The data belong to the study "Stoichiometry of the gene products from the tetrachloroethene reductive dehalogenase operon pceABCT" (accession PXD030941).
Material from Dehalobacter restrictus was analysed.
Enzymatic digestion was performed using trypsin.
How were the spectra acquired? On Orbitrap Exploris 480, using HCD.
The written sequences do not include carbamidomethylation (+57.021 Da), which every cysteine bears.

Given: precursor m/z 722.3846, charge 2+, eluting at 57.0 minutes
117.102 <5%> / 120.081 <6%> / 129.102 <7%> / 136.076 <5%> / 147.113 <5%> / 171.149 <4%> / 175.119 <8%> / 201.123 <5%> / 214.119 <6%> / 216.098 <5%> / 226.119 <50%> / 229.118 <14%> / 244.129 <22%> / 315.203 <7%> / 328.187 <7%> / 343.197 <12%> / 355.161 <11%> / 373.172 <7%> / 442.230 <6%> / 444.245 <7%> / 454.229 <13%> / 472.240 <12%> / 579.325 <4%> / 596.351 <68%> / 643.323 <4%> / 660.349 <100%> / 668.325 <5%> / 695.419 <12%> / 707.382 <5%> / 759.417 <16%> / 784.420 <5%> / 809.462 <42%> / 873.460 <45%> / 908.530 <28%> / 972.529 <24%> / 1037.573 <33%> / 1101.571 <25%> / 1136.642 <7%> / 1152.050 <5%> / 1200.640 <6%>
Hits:
#1 GSVVEVNVPAGM(+15.99)LR (near certain)
Chemical formula: C61H106N18O20S
Error: -0.3 ppm
Taxon: Dehalobacter restrictus
Measured neutral mass: 1442.755 Da
What each peak is: {"y1": 175.119, "VE-CO internal": 201.123, "VN internal": 214.119, "b3-H2O": 226.119, "VE internal": 229.118, "b3": 244.129, "a4": 315.203, "VVE internal": 328.187, "b4": 343.197, "VEVN internal": 442.230, "a5": 444.245, "b5-H2O": 454.229, "b5": 472.240, "y6-CH4SO": 596.351, "y6-NH3": 643.323, "y6": 660.349, "b7-NH3": 668.325, "y7-CH4SO": 695.419, "y7": 759.417, "b8": 784.420, "y8-CH4SO": 809.462, "y8": 873.460, "y9-CH4SO": 908.530, "y9": 972.529, "y10-CH4SO": 1037.573, "y10": 1101.571, "y11-CH4SO": 1136.642, "y11": 1200.640}